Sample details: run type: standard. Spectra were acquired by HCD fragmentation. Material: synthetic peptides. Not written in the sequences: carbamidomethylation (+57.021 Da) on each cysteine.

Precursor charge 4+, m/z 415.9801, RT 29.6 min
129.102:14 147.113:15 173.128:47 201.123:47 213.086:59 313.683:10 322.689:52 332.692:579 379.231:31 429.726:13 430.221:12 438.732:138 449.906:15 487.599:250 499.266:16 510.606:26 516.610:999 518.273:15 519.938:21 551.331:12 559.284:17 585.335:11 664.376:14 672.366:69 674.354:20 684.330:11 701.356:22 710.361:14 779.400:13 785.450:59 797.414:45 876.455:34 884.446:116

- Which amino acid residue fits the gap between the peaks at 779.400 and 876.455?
  Peak-to-peak difference 97.055; matches proline (P), residue mass 97.053.

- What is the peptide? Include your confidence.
  ISLDRSIPDYRPTK
Probability correct: 0.99

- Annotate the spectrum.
  147.113 -> y1+ +K, 664.376 -> y5+, 332.692 -> y5++, 779.400 -> y6+ +D, 876.455 -> y7+ +P, 438.732 -> y7++, 674.354 -> y11++, 449.906 -> y11+++, 487.599 -> y12+++ +L, 516.610 -> y13+++ +S, 201.123 -> b2+ +IS, 585.335 -> b5+ +LDR, 672.366 -> b6+ +S, 785.450 -> b7+ +I, 499.266 -> b9++ +PD, 129.102 -> y1-H2O+, 429.726 -> y7-H2O++, 430.221 -> y7-NH3++, 173.128 -> a2+, 213.086 -> PD internal, 518.273 -> YRPT internal

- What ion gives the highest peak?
  At m/z 516.610 the ion is y13+++, which denotes the last 13 residues (SLDRSIPDYRPTK), charge 3+.

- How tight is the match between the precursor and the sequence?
  The deviation from the calculated m/z of 415.9809 is -1.9 ppm.